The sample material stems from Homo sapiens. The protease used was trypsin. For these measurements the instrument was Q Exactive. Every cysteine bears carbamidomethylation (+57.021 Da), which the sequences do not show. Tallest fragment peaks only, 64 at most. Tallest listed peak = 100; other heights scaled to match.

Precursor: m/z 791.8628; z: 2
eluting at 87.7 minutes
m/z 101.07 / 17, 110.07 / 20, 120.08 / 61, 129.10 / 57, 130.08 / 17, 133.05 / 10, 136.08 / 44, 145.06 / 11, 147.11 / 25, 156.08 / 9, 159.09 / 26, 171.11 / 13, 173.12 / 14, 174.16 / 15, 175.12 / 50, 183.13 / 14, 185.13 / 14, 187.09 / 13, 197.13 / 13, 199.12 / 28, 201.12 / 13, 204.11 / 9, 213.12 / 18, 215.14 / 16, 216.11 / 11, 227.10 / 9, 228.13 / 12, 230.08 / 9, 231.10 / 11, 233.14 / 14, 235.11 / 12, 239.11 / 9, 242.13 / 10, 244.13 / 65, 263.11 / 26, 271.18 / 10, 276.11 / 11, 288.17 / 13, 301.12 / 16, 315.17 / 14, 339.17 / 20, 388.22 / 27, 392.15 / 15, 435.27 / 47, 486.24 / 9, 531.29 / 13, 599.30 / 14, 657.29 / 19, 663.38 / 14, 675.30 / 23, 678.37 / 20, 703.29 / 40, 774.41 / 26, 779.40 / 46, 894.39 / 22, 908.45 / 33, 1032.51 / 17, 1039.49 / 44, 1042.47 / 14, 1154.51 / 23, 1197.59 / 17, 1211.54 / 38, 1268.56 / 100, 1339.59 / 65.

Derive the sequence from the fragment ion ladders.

Precursor (2+) at m/z 791.8628: neutral mass 1581.711 Da.

The y-ion series, read from the C-terminus, with a start of 19.018 (water plus a proton):
y1 175.12: +156.10 = R
y? 531.29: +356.17 = a stretch of undetermined residues
y? 678.37: +147.08 = F
y? 779.40: +101.03 = T
y? 908.45: +129.05 = E
y? 1039.49: +131.04 = M
y? 1154.51: +115.02 = D
y? 1211.54: +57.03 = G
y? 1268.56: +57.02 = G
y? 1339.59: +71.03 = A
Step from the final y ion to the whole peptide (MH+): 243.13 = a gap, perhaps D + K, or R + S

Here is the b series, read from the N-terminus and starting from a proton (1.007):
b2 145.06: +144.05 = a gap, perhaps G + S
b3 244.13: +99.07 = V
b4 315.17: +71.04 = A

Reading, N- to C-terminus: <gap 144.05>VAGGDMETF<gap 356.17>R (unresolved stretches are given as masses).

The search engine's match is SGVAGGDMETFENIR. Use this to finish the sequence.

- SG: calculated 144.053, observed 144.05
- ENI: calculated 356.170, observed 356.17
Its calculated mass is 1581.709 Da, and the precursor gives 1581.711.

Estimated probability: 99%
Interpreted peaks:
| m/z | ion |
|---|---|
| 175.12 | y1 |
| 531.29 | y4 |
| 678.37 | y5 |
| 779.40 | y6 |
| 908.45 | y7 |
| 1039.49 | y8 |
| 1154.51 | y9 |
| 1211.54 | y10 |
| 1268.56 | y11 |
| 1339.59 | y12 |
| 145.06 | b2 |
| 244.13 | b3 |
| 315.17 | b4 |
| 271.18 | y2-NH3 |
| 228.13 | int. GVA |
| 230.08 | int. GGD |
| 120.08 | immonium F |